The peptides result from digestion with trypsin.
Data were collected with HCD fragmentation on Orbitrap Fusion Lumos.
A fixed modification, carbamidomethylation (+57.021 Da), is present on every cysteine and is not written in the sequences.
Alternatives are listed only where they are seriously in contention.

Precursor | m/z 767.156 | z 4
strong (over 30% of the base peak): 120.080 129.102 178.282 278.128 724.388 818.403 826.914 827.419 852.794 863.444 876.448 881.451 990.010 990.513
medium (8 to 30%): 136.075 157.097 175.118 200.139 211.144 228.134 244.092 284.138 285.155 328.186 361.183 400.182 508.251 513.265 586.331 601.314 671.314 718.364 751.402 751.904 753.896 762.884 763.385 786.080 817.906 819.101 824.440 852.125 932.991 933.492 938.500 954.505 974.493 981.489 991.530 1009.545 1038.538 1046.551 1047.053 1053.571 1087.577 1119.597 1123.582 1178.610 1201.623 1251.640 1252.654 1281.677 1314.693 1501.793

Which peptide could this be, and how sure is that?
1) VKGDLENAFLNLVQCIQNKPLYFADR, probability 0.99

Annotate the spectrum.
y1	175.12
y3	361.18
y4	508.25
y5	671.31
y7	881.45
y8	1009.55
y9	1123.58
y10	1251.64
y12^2+	762.88
y13^2+	826.91
y14^2+	876.45
y15^2+	932.99
y16^2+	990.01
y17^2+	1046.55
b8	827.42
b9	974.49
b10	1087.58
b11	1201.62
b11^2+	601.31
b12	1314.69
y7-H2O	863.44
y8-H2O	991.53
y13-H2O^2+	817.91
y13-NH3^2+	818.40
y16-NH3^2+	981.49
b2-NH3	211.14
int(LN-CO)	200.14
int(LN)	228.13
int(EN)	244.09
Imm-F	120.08
Imm-Y	136.08
y12^2+ isotope	763.39
y15^2+ isotope	933.49
y16^2+ isotope	990.51
y17^2+ isotope	1047.05
y10 isotope	1252.65

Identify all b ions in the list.
b8, b9, b10, b11 and b12.

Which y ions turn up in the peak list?
y1, y3, y4, y5, y7, y8, y9, y10, y12, y13, y14, y15, y16 and y17.

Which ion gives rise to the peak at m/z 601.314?
The m/z 601.314 peak is b11^2+, meaning the first 11 residues (VKGDLENAFLN), charge 2+.